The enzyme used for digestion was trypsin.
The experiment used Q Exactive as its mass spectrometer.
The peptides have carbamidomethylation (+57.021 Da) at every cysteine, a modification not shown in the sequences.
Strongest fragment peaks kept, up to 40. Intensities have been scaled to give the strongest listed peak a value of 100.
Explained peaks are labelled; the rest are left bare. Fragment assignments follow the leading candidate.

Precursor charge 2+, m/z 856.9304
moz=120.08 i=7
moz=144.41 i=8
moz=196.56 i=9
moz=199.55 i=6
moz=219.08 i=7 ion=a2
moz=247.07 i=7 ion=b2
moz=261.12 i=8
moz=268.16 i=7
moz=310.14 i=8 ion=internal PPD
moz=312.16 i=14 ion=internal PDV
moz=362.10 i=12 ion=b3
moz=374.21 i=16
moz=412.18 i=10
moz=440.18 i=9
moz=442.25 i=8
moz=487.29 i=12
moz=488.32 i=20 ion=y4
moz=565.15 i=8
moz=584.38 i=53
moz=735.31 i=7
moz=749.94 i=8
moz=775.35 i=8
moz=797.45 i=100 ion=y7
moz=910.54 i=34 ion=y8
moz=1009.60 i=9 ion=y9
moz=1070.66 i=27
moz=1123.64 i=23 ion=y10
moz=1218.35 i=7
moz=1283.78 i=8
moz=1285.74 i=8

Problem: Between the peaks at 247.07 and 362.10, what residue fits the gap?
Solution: The gap is 115.03, which matches aspartate (D), residue mass 115.03.

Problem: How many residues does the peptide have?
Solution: The peptide has 15 residues.

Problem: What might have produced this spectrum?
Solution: DMDDLNVLPPDVLTR - 99%

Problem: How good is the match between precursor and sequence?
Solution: Using the theoretical m/z of 856.9298, one obtains an error of +0.7 ppm.